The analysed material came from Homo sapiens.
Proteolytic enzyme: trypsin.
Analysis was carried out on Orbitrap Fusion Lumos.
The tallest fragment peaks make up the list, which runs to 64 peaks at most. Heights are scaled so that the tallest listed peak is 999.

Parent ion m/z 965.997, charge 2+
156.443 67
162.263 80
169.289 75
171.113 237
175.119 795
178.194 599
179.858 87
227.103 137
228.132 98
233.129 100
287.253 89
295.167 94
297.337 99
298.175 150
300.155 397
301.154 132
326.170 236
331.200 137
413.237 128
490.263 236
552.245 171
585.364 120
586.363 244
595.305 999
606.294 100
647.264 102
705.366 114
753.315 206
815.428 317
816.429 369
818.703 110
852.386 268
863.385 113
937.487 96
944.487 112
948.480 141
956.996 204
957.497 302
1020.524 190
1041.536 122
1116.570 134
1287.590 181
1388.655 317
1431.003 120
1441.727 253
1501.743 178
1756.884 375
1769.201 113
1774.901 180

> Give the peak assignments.
171.113 [b2]; 175.119 [y1]; 300.155 [b3]; 326.170 [int. PVE]; 413.237 [b4]; 490.263 [y4]; 595.305 [y10^2]; 815.428 [y7]; 816.429 [y14^2]; 937.487 [y16^2]; 956.996 [parent-18^2]; 957.497 [parent-17^2]; 1041.536 [y9-17]; 1116.570 [b10]; 1287.590 [y11-17]; 1388.655 [y12-17]; 1441.727 [b13]; 1501.743 [y13-17]; 1756.884 [b16]

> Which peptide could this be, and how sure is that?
{"GIEILTDMSRPVELSDR": "high"}

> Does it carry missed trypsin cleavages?
Missed cleavages: none.

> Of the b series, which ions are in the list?
b2, b3, b4, b10, b13 and b16.

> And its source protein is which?
T-complex protein 1 subunit delta (CCT4, P50991), residues 144 to 160.